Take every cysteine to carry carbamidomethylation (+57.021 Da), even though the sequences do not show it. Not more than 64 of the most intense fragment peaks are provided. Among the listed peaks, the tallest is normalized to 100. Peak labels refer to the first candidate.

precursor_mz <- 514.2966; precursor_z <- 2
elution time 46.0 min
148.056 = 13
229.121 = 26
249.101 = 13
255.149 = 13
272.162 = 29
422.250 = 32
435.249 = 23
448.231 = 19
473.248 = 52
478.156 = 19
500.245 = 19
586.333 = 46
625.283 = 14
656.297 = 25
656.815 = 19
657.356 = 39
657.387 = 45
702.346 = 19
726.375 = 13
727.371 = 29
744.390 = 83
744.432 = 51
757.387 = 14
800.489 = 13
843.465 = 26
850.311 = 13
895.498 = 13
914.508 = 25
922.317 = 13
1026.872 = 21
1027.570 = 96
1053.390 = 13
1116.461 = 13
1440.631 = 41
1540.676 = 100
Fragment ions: 744.390 (y(7)), 473.248 (y(4)), 586.333 (y(5)), 657.356 (y(6)), 727.371 (y(7)-17), 272.162 (SAI internal), 843.465 (y(8)), 914.508 (y(9)), 255.149 (y(2)-17), 726.375 (y(7)-18)
Proposed peptide: LAVSAISNPR (0.99)
Mods: none; Precursor mass error: -3.4 ppm; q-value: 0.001; Protein: RNA 3'-terminal phosphate cyclase (D915_002455, A0A4E0RXS7); Protein positions: 262-271; Protein's organism: Fasciola hepatica

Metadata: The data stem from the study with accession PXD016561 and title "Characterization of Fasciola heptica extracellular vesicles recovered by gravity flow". The sample analysed here came from Fasciola hepatica. The study characterises the protein cargo of extracellular vesicles released in vitro by adult Fasciola hepatica and isolated by a gravity flow dialysis method, comparing it with vesicles from differential centrifugation, and tests their immunomodulatory effects on murine dendritic cells. The deposited data are a shotgun proteomics identification of the gravity-flow vesicles. The sample: material: extracellular vesicles from excretory-secretory products; time: adult stage, 5 h culture; extract: gravity flow dialysis isolation. Cleavage enzyme: trypsin.